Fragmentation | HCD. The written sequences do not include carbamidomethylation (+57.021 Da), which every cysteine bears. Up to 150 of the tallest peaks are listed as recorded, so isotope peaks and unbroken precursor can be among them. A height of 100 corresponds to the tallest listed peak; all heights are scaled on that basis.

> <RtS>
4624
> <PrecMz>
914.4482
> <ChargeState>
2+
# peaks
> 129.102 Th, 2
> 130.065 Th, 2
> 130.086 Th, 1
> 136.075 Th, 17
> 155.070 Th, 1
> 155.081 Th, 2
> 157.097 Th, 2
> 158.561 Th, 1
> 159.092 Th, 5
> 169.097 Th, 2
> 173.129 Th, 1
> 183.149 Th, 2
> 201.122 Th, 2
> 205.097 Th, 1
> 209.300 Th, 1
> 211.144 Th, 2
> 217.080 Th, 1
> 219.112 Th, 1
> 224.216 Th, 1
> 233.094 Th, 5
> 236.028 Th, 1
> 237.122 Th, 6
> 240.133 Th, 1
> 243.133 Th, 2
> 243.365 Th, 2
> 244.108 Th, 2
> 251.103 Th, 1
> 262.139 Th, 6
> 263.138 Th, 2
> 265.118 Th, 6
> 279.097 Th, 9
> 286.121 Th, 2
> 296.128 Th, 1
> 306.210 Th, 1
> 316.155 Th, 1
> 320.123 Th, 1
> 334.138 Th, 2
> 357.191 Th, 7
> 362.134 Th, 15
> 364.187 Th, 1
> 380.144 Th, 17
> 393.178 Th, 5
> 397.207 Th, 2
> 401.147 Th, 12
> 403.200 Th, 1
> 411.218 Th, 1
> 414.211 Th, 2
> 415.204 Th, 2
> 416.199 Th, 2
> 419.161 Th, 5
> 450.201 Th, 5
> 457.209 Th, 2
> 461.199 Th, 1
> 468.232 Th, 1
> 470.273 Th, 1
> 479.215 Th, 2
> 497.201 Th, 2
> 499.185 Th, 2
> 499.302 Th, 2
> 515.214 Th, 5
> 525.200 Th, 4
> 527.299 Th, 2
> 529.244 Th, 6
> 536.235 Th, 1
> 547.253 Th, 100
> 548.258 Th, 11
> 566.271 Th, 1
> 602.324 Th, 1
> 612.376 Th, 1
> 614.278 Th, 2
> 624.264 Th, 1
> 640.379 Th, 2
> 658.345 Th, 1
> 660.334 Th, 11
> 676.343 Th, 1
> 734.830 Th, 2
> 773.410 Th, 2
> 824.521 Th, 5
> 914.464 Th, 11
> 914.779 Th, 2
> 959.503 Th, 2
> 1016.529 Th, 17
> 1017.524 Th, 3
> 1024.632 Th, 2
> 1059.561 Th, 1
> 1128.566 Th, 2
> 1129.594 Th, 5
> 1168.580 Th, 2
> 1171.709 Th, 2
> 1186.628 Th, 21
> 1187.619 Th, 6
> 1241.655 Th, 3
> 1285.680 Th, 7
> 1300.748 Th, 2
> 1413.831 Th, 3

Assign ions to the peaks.
| m/z | ion |
|---|---|
| 262.14 | y2 |
| 393.18 | y3 |
| 450.20 | y4 |
| 547.25 | y5 |
| 660.33 | y6 |
| 773.41 | y7 |
| 959.50 | y8 |
| 1016.53 | y9 |
| 1129.59 | y10 |
| 1186.63 | y11 |
| 1285.68 | y12 |
| 279.10 | b2 |
| 380.14 | b3 |
| 1168.58 | b10 |
| 129.10 | y1-H2O |
| 130.09 | y1-NH3 |
| 529.24 | y5-H2O |
| 362.13 | b3-H2O |
| 525.20 | b4-H2O |
| 624.26 | b5-H2O |
| 251.10 | a2 |
| 155.08 | int. PG |
| 157.10 | int. VG |
| 183.15 | int. IP-CO |
| 211.14 | int. IP |
| 217.08 | int. DT |
| 237.12 | int. TY-CO |
| 244.11 | int. GW |
| 263.14 | int. YV |
| 265.12 | int. TY |
| 286.12 | int. PGM |
| 357.19 | int. IGW |
| 364.19 | int. TYV |
| 401.15 | int. PGMD |
| 414.21 | int. GIGW |
| 470.27 | int. IGWL |
| 479.22 | int. DTYV |
| 136.08 | imm Y |
| 159.09 | imm W |
| 548.26 | y5 isotope |
| 1017.52 | y9 isotope |

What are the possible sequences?
1. YDTYVGIGWLIPGMDK [almost certain]

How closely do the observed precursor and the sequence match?
The error is -5.2 ppm, given a calculated m/z of 914.4529.